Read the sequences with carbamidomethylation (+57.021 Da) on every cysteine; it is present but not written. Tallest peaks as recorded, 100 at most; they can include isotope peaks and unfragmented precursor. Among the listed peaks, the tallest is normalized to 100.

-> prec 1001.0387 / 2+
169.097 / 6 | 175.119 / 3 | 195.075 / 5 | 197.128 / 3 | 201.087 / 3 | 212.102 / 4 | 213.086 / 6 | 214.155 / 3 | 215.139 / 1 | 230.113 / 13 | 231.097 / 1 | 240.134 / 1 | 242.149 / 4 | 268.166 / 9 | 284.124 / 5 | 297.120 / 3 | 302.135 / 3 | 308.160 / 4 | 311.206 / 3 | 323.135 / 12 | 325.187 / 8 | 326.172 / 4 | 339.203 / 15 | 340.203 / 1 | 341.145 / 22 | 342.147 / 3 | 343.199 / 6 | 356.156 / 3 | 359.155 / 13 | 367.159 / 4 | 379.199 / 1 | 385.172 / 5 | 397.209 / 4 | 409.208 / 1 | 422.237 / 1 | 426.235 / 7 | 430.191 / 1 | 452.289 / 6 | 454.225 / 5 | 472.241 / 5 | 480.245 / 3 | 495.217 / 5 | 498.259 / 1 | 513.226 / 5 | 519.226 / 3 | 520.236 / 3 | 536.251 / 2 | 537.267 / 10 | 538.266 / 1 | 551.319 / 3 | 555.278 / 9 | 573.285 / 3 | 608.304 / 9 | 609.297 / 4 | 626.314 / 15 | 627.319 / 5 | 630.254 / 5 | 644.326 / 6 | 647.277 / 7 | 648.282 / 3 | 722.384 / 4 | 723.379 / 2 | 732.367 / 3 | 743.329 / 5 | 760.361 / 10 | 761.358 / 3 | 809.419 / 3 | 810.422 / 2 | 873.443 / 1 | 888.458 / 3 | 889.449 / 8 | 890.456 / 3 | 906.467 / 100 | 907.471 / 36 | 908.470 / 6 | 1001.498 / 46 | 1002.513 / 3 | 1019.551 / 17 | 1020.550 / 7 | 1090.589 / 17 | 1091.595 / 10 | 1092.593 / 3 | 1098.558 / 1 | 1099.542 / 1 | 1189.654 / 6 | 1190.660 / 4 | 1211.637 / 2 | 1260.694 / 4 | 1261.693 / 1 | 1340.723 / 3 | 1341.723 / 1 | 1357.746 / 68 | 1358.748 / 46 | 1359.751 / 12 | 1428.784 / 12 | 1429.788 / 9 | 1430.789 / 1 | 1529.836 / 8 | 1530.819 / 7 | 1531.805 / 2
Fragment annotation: {"551.319": "y4", "722.384": "y6", "809.419": "y7", "906.467": "y8", "1019.551": "y9", "1090.589": "y10", "1189.654": "y11", "1260.694": "y12", "1357.746": "y13", "1428.784": "y14", "1529.836": "y15", "231.097": "b2", "359.155": "b3", "472.241": "b4", "573.285": "b5", "644.326": "b6", "888.458": "y8-H2O", "889.449": "y8-NH3", "1340.723": "y13-NH3", "213.086": "b2-H2O", "341.145": "b3-H2O", "454.225": "b4-H2O", "555.278": "b5-H2O", "626.314": "b6-H2O", "169.097": "int(AP)", "197.128": "int(LT-H2O)", "212.102": "int(TQ-H2O)", "214.155": "int(QL-CO)", "215.139": "int(LT)", "230.113": "int(TQ)", "240.134": "int(APA)", "242.149": "int(QL)", "268.166": "int(PAV)", "325.187": "int(TQL-H2O)", "339.203": "int(APAV)", "343.199": "int(TQL)", "356.156": "int(PSGN)", "452.289": "int(PAVAI)", "647.277": "int(PSGNYQ)", "340.203": "int(APAV) M+1", "342.147": "b3-H2O M+1", "627.319": "b6-H2O M+1", "648.282": "int(PSGNYQ) M+1", "810.422": "y7 M+1", "890.456": "y8-NH3 M+1", "907.471": "y8 M+1", "908.470": "y8 M+2", "1020.550": "y9 M+1", "1091.595": "y10 M+1", "1092.593": "y10 M+2", "1190.660": "y11 M+1", "1261.693": "y12 M+1", "1341.723": "y13-NH3 M+1", "1358.748": "y13 M+1", "1359.751": "y13 M+2", "1429.788": "y14 M+1", "1430.789": "y14 M+2"}
Sequence: ETQLTAPAVAIPSGNYQIK
ID confidence: secure, 99%
Mods: none; Chemical formula: C89H145N23O29; Monoisotopic mass: 2000.0579 Da; Mass error: +2.5 ppm; Matched intensity: 74%; Bond coverage: 13 of 18; Protein: MD-2-related lipid-recognition domain-containing protein (DPMN_188865, A0A9D4DSZ5); Protein positions: 168-186; Taxon: Dreissena polymorpha; Neutral mass: 2000.063 Da; Order not fixed by the main ion series: E1-T2, G14-N15, Y16-K19

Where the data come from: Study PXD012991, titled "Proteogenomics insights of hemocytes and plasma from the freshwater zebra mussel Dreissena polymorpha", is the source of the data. Species: Dreissena polymorpha. Proteins run briefly into SDS-PAGE, excised as a single band, trypsin digested; peptides analysed by LC-MS/MS on a Q Exactive HF. The peptides result from digestion with trypsin.